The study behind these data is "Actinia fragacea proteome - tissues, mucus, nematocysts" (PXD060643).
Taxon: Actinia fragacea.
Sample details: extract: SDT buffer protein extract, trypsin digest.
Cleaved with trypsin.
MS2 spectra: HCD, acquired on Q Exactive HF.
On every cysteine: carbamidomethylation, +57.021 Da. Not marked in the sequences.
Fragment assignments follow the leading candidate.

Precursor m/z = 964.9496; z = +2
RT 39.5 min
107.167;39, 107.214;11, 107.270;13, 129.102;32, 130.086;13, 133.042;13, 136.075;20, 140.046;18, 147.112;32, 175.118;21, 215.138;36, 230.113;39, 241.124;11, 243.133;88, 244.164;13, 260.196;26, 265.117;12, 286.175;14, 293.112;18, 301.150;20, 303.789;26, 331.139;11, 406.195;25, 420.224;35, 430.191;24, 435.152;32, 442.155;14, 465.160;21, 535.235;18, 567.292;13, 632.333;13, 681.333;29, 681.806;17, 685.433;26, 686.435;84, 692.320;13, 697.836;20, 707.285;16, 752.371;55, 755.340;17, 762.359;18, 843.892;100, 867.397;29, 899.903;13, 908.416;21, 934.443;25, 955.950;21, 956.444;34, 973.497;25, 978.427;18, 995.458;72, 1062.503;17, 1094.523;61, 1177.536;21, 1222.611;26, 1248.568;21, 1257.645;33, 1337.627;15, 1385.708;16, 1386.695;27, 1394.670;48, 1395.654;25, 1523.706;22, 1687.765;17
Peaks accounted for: y1 147.112; y2 260.196; y3 420.224; y4 567.292; y5 681.333; y6 752.371; y7 867.397; y8 995.458; y9 1094.523; y10 1222.611; y11 1337.627; y12 1394.670; y12++ 697.836; y13 1523.706; y13++ 762.359; y14++ 843.892; y15++ 908.416; b2 243.133; b3 406.195; b4 535.235; b6 707.285; b8 934.443; b9 1062.503; b10 1177.536; b11 1248.568; b12++ 681.806; b13++ 755.340; y1-H2O 129.102; y1-NH3 130.086; y8-NH3 978.427; y15-NH3++ 899.903; a2 215.138; precursor-H2O++ 955.950; precursor-NH3++ 956.444; int. EY-CO 265.117; int. EY 293.112; int. GDK 301.150; int. EGDK 430.191; int. YEGD 465.160; immonium C(cam) 133.042; immonium Y 136.075
Suggested sequence: IEYEGDKVQDANFCIK
Est. probability: 0.99
Alternatives: none found
Modifications: only the fixed ones
Elemental formula: C84H129N21O29S
Intensity explained: 69%
Bonds covered: 15 of 15
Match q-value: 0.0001
Precursor neutral mass: 1927.885 Da
Cleavage: one end was not made by the enzyme